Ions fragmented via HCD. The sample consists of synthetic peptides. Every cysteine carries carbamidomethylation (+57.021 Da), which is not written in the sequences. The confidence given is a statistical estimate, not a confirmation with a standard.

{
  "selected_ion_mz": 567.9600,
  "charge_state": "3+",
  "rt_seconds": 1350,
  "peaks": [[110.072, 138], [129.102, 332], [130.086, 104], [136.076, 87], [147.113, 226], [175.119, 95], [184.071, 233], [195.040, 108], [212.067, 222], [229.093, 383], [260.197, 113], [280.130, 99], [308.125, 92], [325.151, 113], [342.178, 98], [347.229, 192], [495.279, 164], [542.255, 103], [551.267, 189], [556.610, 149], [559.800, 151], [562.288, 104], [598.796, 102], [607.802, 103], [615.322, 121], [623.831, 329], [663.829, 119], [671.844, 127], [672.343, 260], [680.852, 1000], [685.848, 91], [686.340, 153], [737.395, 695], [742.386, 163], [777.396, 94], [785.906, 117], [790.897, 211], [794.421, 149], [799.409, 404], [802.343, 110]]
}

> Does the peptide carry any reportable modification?
No modifications to list.

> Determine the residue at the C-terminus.
It is lysine (K).

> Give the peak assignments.
110.072 = immonium H, 129.102 = y1-H2O, 130.086 = y1-NH3, 147.113 = y1, 212.067 = b2-NH3, 229.093 = b2, 260.197 = y2, 325.151 = b3-NH3, 342.178 = b3, 347.229 = y3, 495.279 = y8++, 559.800 = y9++, 562.288 = prec-NH3+++, 615.322 = y10-NH3++, 623.831 = y10++, 671.844 = y11-H2O++, 672.343 = y11-NH3++, 680.852 = y11++, 737.395 = y12++, 785.906 = y13-NH3++, 794.421 = y13++

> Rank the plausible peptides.
NNLNQETRTFHSLK 0.99

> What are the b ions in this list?
b2 and b3.